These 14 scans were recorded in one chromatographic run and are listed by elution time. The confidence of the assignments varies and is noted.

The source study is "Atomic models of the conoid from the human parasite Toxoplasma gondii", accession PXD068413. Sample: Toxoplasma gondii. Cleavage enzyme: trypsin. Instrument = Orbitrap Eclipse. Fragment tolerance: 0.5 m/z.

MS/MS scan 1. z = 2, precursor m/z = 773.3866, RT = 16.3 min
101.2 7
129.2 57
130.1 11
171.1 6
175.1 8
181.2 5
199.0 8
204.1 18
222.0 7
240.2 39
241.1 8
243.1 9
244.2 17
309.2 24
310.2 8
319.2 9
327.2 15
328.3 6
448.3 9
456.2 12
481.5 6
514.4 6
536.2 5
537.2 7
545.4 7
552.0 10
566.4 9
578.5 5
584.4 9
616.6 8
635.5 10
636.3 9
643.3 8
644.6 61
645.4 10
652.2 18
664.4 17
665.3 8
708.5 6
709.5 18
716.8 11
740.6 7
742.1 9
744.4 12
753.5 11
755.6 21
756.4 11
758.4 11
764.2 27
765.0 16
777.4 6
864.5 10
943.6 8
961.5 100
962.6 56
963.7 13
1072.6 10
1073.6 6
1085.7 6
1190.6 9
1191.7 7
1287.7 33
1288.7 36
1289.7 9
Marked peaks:
129.2,y1-H2O
204.1,y2
240.2,b2-H2O
319.2,y3
327.2,a3
448.3,y4
456.2,b4
481.5,y9++
545.4,y10++
566.4,b5-H2O
584.4,b5
635.5,y12-H2O++
644.6,y12++
664.4,y6 or b6-NH3
708.5,y13++
764.2,p-H2O++
777.4,y7
864.5,y8 or b8-NH3
943.6,y9-H2O
961.5,y9
962.6,y9 M+1
1072.6,y10-NH3
1073.6,y10-NH3 M+1
1190.6,y11
1191.7,y11 M+1
1287.7,y12
Ranked matches:
- EKPTQPSLSEEDGK as its M+1 isotope: very likely, 90%
Source protein: Kinesin motor domain-containing protein (TGME49_267370, S8EYX5)

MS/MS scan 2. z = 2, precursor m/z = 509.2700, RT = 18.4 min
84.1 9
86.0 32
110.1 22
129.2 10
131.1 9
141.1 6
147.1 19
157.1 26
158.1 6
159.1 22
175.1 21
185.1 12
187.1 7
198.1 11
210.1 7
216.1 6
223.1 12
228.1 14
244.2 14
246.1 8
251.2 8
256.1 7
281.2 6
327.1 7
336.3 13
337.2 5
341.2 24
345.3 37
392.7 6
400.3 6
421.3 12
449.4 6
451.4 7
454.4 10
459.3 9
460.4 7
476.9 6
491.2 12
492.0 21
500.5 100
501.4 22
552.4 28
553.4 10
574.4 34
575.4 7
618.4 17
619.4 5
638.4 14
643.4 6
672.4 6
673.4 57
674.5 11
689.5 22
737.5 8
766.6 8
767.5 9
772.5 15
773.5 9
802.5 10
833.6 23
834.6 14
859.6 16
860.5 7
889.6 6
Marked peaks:
141.1,b2-H2O
157.1,y1-H2O
159.1,b2
175.1,y1
345.3,y3
460.4,y4
500.5,p-H2O++
574.4,y5
575.4,y5 M+1
673.4,y6
674.5,y6 M+1
772.5,y7
773.5,y7 M+1
859.6,y8
860.5,y8 M+1
Ranked matches:
- ASSVVNN(+0.98)VAR: toss-up, 40%
- ASSVVN(+0.98)NVAR: long shot, 10%
Too few site-determining ions to place the modification firmly.

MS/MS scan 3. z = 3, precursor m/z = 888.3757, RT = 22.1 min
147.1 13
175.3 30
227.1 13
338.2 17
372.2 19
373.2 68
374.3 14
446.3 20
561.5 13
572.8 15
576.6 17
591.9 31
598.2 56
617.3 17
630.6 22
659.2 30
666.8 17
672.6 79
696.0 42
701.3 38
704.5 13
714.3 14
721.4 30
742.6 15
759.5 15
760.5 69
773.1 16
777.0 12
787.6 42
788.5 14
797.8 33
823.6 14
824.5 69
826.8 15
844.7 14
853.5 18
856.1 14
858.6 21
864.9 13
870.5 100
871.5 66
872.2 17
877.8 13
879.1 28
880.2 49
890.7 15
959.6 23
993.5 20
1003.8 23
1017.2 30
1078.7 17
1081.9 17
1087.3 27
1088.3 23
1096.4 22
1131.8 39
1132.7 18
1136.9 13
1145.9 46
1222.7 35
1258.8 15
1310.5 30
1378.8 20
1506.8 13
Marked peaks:
147.1,y1
373.2,y3
374.3,y3 M+1
617.3,b5
630.6,y6
659.2,y12++
721.4,b13-H2O++ or y20+++
759.5,y21+++
787.6,b14++
797.8,y22+++
844.7,b15++
959.6,b17++
1017.2,b18++
1096.4,b20++
1145.9,b21++
1258.8,b23++
Ranked matches:
- RDDDDSGGQERDLDNNDDASVPEK as its M+1 isotope: likely, 80%

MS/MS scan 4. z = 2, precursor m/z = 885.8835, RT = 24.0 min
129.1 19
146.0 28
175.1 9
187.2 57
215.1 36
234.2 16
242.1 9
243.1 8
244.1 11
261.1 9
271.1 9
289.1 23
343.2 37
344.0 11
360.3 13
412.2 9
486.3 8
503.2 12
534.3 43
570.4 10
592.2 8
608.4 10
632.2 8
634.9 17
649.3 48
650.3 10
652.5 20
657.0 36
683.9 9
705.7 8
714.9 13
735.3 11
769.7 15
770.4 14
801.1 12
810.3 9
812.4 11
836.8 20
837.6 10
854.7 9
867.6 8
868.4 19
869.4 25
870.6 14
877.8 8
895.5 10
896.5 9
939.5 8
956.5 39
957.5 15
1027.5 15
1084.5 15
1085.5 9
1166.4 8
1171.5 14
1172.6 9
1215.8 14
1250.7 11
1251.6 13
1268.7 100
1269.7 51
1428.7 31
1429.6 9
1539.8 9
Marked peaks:
129.1,y1-H2O
187.2,a2
215.1,b2
234.2,y2
343.2,b3
486.3,b4-NH3
503.2,b4
534.3,y5
634.9,y13++
649.3,y6
650.3,y6 M+1
714.9,y14++
812.4,y7
869.4,y8
870.6,y8 M+1
939.5,y9-NH3
956.5,y9
957.5,y9 M+1
1027.5,y10
1084.5,y11
1085.5,y11 M+1
1171.5,y12
1172.6,y12 M+1
1250.7,y13-H2O
1251.6,y13-NH3
1268.7,y13
1269.7,y13 M+1
1428.7,y14
1429.6,y14 M+1
Ranked matches:
- TLQC(+57.02)PSGASGYN(+0.98)GNESK: near certain, 98%
Source protein: Uncharacterized protein (TGME49_291880, S8EXB5)

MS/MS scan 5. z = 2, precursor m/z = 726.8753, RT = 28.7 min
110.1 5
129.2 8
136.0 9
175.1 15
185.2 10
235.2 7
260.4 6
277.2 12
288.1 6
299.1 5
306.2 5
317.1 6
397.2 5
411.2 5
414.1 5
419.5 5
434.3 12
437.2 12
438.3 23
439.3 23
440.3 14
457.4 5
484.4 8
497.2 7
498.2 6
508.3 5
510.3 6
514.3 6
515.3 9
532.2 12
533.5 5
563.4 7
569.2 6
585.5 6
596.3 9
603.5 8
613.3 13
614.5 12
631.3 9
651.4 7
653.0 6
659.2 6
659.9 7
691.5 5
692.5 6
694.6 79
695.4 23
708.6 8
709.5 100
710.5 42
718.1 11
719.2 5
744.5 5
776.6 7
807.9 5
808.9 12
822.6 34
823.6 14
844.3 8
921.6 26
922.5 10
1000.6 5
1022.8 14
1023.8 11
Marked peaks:
110.1,imm H
129.2,y1-H2O
175.1,a2
185.2,b2-H2O
260.4,y2
299.1,b3-H2O
317.1,b3
397.2,y3
414.1,b4-NH3
484.4,y4
514.3,b5-H2O
515.3,b5-NH3
532.2,b5
613.3,b6-H2O
631.3,b6
691.5,y6-H2O
692.5,y6-NH3
709.5,y6
710.5,y6 M+1
718.1,p-H2O++
744.5,b7
822.6,y7
823.6,y7 M+1
921.6,y8
922.5,y8 M+1
1022.8,y9
1023.8,y9 M+1
Ranked matches:
- N(+0.98)SNNTVIPQSHLK: toss-up, 50%
- NSN(+0.98)NTVIPQSHLK: toss-up, 40%
- NSNN(+0.98)TVIPQSHLK: long shot, 5%
Too few site-determining ions to place the modification firmly.
Source protein: PDI family protein (TGME49_232410, A0A125YMM3)

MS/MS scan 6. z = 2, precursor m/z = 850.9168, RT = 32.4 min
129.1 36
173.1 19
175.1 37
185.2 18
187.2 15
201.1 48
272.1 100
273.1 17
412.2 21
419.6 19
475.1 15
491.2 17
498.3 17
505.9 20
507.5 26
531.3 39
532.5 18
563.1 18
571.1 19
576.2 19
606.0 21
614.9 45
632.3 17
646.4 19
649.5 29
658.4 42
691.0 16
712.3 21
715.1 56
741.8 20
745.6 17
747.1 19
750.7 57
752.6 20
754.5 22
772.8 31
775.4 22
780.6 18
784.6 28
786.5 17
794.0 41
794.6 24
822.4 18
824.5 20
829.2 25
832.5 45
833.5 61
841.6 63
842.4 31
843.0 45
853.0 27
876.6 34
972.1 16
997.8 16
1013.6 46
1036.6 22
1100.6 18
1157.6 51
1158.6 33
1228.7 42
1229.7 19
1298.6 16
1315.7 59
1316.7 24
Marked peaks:
173.1,a2
175.1,y1
201.1,b2
272.1,b3
507.5,y8++
531.3,y4
532.5,y4 M+1
614.9,y11++
646.4,y5
658.4,y12++
715.1,y13++
750.7,y14++
775.4,y6
824.5,b9
841.6,p-H2O++
842.4,p-NH3++
876.6,y7
1013.6,y8
1036.6,b11-H2O
1100.6,y9
1157.6,y10
1158.6,y10 M+1
1228.7,y11
1229.7,y11 M+1
1298.6,b13
1315.7,y12
1316.7,y12 M+1
Ranked matches:
- SLALSAGSHTEDENLR as its M+1 isotope: near certain, 99%
Source protein: Uncharacterized protein (TGME49_272155, S8GJ81)

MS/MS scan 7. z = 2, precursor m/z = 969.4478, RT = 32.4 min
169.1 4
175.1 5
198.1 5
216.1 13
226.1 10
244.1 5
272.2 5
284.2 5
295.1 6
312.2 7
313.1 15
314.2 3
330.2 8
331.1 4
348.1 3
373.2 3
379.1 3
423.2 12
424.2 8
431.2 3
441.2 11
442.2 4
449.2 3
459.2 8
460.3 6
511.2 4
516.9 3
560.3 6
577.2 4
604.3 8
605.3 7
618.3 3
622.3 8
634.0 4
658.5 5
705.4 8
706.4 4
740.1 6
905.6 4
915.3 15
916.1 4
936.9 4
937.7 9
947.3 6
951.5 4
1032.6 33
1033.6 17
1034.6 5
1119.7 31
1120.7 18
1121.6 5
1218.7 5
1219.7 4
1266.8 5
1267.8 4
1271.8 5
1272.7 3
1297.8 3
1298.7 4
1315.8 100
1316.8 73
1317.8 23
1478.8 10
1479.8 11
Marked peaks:
175.1,y1
216.1,a2
226.1,b2-H2O
244.1,b2
272.2,y2
313.1,b3-H2O
373.2,y3
431.2,a4
441.2,b4-H2O
459.2,b4
460.3,y4
516.9,y10++
560.3,y11++
604.3,b5-H2O
618.3,y6
622.3,b5
658.5,y13++
705.4,y7
706.4,y7 M+1
740.1,y14++
905.6,b8
1032.6,y10
1033.6,y10 M+1
1119.7,y11
1120.7,y11 M+1
1218.7,y12
1219.7,y12 M+1
1297.8,y13-H2O
1298.7,y13-NH3
1315.8,y13
1316.8,y13 M+1
1478.8,y14
1479.8,y14 M+1
Ranked matches:
- ENSQYPVSPTESSASTPR as its M+1 isotope: near certain, 99%
Source protein: non-specific serine/threonine protein kinase (CDPK6, S8EQY1)

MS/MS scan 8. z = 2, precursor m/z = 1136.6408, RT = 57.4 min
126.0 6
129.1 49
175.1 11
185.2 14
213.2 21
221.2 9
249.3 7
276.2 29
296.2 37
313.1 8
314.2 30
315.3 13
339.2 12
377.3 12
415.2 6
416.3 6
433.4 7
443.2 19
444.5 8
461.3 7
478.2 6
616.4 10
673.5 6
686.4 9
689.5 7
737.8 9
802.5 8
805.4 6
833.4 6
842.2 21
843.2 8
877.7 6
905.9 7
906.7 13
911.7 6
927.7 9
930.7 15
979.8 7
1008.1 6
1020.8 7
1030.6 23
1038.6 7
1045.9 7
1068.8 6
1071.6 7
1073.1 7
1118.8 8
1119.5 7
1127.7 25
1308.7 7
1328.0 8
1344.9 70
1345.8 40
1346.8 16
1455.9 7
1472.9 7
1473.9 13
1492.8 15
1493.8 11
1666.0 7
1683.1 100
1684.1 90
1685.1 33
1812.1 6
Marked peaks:
175.1,y1
185.2,a2
213.2,b2
296.2,b3-H2O
314.2,b3
416.3,y3
433.4,a4
443.2,b4-H2O
461.3,b4
616.4,y5
686.4,b6
802.5,y7
842.2,y15++
927.7,b8
930.7,y8
979.8,y17++
1344.9,y12
1345.8,y12 M+1
1455.9,y13-NH3
1472.9,y13
1666.0,y15-NH3
1683.1,y15
1684.1,y15 M+1
Ranked matches:
- VITFKPLQPTSEKGESLIQR as its M+1 isotope: near certain, 98%
Source protein: PH domain-containing protein (TGME49_202120, S8GEJ5)

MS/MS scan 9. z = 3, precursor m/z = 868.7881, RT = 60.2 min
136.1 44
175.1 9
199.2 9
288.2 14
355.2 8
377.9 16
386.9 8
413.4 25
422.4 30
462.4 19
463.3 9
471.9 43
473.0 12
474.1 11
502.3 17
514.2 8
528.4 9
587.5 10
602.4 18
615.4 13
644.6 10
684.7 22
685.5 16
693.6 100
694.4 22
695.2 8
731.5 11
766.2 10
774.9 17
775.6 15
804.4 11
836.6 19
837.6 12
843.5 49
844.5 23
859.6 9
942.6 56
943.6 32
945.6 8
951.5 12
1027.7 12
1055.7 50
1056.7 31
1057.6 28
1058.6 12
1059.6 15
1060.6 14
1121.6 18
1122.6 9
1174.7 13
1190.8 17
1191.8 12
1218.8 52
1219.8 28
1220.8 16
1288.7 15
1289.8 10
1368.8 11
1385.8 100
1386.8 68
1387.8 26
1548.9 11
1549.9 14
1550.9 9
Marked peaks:
136.1,imm Y
175.1,y1
288.2,y2
386.9,b7++
422.4,b8++
471.9,b9++
528.4,y4-NH3 or b10++
602.4,y5
685.5,b6
693.6,y12++
731.5,y6
774.9,y13++
843.5,b8
844.5,y7
942.6,b9
943.6,b9 M+1
945.6,y8
1027.7,a10
1055.7,b10
1056.7,b10 M+1
1059.6,y9
1174.7,y10
1218.8,b11
1219.8,b11 M+1
1288.7,y11
1289.8,y11 M+1
1385.8,y12
1386.8,y12 M+1
1548.9,y13
Ranked matches:
- QRAESISAVLYPNDNTLEGKELR as its M+1 isotope: near certain, 99%
Source protein: Alpha-1,4 glucan phosphorylase (TGME49_310670, S8EYF4)

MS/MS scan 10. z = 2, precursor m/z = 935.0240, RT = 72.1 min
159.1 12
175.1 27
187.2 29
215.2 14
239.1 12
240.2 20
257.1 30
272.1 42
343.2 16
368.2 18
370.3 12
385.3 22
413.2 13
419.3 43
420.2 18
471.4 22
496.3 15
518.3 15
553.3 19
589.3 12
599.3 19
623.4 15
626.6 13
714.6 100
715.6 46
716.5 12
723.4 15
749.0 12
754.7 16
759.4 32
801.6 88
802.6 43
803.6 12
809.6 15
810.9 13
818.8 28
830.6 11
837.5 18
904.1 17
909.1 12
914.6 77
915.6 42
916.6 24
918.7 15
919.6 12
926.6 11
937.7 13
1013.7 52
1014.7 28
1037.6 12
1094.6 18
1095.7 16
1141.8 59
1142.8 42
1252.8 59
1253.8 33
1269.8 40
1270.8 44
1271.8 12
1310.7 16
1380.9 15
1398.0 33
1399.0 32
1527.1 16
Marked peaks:
175.1,y1
187.2,a2
215.2,b2
272.1,y2
343.2,b3
419.3,y3
471.4,b4
518.3,y4
599.3,b5
714.6,y6
715.6,y6 M+1
754.7,y13-H2O++
801.6,y7
802.6,y7 M+1
837.5,b7-H2O
914.6,y8
915.6,y8 M+1
937.7,b8-NH3
1013.7,y9
1014.7,y9 M+1
1141.8,y10
1142.8,y10 M+1
1252.8,y11-NH3
1253.8,y11-NH3 M+1
1269.8,y11
1380.9,y12-NH3
1398.0,y12
1399.0,y12 M+1
Ranked matches:
- TLQQQQQVLSPVVFPR as its M+1 isotope: near certain, 99%
Source protein: Regulator of chromosome condensation (RCC1) repeat-containing protein (TGME49_310290, S8ES19)

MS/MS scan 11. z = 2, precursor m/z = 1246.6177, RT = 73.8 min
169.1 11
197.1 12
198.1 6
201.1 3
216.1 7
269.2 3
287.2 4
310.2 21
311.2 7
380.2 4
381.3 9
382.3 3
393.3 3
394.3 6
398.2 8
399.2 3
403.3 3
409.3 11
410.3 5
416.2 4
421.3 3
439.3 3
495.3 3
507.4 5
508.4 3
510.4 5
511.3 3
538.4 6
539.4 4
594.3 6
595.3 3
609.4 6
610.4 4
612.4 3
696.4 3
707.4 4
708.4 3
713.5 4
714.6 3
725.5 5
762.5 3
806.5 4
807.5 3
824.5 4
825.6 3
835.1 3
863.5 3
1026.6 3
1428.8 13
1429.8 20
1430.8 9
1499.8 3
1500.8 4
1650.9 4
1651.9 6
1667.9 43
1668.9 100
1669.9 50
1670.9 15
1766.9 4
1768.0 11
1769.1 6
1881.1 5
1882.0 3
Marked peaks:
201.1,b2
398.2,b4-H2O
403.3,y4
416.2,b4
495.3,b5-H2O
594.3,b6-H2O
612.4,b6
707.4,b7-H2O
725.5,b7
762.5,y8
806.5,b8-H2O
824.5,b8
863.5,y9
1026.6,y10
1428.8,y14
1499.8,y15
1667.9,y17
1766.9,y18
Ranked matches:
- EASQPVLVPAAPSAFYTSGNTGGNR as its M+1 isotope: very likely, 90%
Source protein: Uncharacterized protein (TGME49_320030, A0A125YRH1)

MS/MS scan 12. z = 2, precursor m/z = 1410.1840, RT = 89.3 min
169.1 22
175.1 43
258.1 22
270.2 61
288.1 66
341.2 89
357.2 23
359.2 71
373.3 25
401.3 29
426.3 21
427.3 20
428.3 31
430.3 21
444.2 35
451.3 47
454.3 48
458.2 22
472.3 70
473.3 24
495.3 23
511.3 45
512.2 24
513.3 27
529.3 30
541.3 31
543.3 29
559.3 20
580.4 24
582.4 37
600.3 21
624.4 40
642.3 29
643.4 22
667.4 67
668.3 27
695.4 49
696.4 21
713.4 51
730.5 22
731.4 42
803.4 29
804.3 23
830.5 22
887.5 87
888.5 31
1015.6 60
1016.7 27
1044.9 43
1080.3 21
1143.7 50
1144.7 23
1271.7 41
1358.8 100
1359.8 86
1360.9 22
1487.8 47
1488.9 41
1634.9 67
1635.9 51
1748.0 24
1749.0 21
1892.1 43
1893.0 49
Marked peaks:
169.1,b2-H2O
175.1,y1
270.2,b3-H2O or y2-H2O
288.1,b3 or y2
341.2,b4-H2O
359.2,b4
451.3,y3
454.3,b5-H2O
472.3,b5
473.3,b5 M+1
541.3,b6-H2O
559.3,b6
580.4,y4
642.3,b7-H2O
667.4,y5
668.3,y5 M+1
713.4,b8-H2O
731.4,b8
830.5,y6
887.5,y7
888.5,y7 M+1
1015.6,y8
1016.7,y8 M+1
1044.9,y18++
1080.3,y19++
1143.7,y9
1144.7,y9 M+1
1271.7,y10
1358.8,y11
1359.8,y11 M+1
1487.8,y12
1488.9,y12 M+1
1634.9,y13
1635.9,y13 M+1
1748.0,y14
1749.0,y14 M+1
1892.1,y16
1893.0,y16 M+1
Ranked matches:
- ADTALSTAPVGSLFESQQQGYSEYLR as its M+1 isotope: near certain, 99%
Source protein: Uncharacterized protein (TGME49_289540, S8EZZ7)

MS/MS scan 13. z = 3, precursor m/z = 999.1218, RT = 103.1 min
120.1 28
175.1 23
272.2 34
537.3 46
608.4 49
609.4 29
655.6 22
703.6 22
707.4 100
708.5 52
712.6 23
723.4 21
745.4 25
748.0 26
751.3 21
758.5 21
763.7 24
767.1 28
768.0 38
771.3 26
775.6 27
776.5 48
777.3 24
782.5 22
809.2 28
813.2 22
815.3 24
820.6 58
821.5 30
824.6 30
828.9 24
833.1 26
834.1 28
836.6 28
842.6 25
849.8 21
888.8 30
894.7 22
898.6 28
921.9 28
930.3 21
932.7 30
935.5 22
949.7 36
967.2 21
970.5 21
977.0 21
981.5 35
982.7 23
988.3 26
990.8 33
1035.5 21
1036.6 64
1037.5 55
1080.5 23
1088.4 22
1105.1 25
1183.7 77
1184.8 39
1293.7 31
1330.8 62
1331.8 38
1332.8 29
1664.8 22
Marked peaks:
120.1,imm F
175.1,y1
537.3,y5
608.4,y6
707.4,y7
708.5,y7 M+1
712.6,b12++
748.0,b13++
751.3,y14++
776.5,b14++
820.6,y8
821.5,y8 M+1
833.1,b15++
949.7,y9
1035.5,b8
1036.6,y10
1183.7,y11
1184.8,y11 M+1
1330.8,y12
1331.8,y12 M+1
1664.8,b15
Ranked matches:
- EREDEM(+15.99)QTGSEDAGLFFSEIVASGFAR as its M+1 isotope: near certain, 99%
Source protein: Uncharacterized protein (TGME49_272155, S8GJ81)

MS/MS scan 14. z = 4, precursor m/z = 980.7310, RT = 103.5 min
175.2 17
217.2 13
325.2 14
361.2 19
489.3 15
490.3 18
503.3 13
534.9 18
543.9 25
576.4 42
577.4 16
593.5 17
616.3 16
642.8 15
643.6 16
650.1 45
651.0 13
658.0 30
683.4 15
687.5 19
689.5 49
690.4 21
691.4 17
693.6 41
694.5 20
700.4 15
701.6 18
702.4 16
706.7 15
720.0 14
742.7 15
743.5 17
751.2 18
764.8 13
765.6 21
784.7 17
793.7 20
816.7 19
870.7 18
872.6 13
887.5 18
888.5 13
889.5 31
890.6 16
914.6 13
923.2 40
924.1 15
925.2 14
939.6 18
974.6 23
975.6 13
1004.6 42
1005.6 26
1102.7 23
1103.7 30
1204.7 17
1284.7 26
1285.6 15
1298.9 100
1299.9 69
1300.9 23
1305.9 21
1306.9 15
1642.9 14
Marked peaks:
175.2,y1
361.2,y3
489.3,y4
543.9,b10++
576.4,y5
577.4,y5 M+1
593.5,b11++
658.0,b12++
683.4,b6-NH3
689.5,y6
690.4,y6 M+1
693.6,b13++
700.4,b6
872.6,y8-NH3
889.5,y8
890.6,y8 M+1
923.2,y17++
939.6,b9
1004.6,y9
1005.6,y9 M+1
1103.7,y10
1204.7,y11
1305.9,y12
Ranked matches:
- EEALKEPAAM(+15.99)VEAVMATVWPQNAETTVDSLLSQGER as its M+3 isotope: very likely, 90%
- EEALKEPAAMVEAVM(+15.99)ATVWPQNAETTVDSLLSQGER as its M+3 isotope: long shot, 5%
Too few site-determining ions to place the modification firmly.
Source protein: Rhoptry protein ROP5 (ROP5, A0A125YQ30)